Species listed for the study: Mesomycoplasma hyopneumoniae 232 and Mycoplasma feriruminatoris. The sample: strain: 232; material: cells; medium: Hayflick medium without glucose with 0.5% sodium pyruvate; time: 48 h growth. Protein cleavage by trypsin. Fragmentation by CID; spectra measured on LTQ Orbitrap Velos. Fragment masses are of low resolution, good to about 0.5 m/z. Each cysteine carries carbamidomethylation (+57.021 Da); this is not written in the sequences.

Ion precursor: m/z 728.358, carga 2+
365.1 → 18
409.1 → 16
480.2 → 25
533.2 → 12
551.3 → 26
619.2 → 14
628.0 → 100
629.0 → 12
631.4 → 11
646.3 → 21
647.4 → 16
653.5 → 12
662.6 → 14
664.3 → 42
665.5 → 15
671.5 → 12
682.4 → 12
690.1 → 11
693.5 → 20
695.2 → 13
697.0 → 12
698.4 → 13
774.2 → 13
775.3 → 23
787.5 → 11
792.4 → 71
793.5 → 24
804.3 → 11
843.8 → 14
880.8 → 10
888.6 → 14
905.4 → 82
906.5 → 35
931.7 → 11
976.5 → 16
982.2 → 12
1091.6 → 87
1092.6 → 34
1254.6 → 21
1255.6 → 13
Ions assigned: 628.0: y11++, 1091.6: y10+, 905.4: y8+ or b8+, 792.4: y7+, 664.3: y6+, 1092.6: y10+ isotope, 551.3: b5+ or y5+, 480.2: y4+ or b4+, 793.5: y7+ isotope, 775.3: b7-NH3+, 646.3: b6-H2O+ or y6-H2O+, 1254.6: y11+, 365.1: b3+, 976.5: y9+, 409.1: y3+, 1255.6: y11+ isotope, 671.5: y12++, 533.2: b5-H2O+
Rank 1: NSYN[+0.9840]AIQLAAFDK
Assignment confidence: favoured
Alternative assignments: NSYNAIQ[+0.9840]LAAFDK - outside chance
Too few site-determining ions to place the modification firmly.
From protein: Large ribosomal subunit protein uL3 (rplC, Q601L5) | Residues: 43-55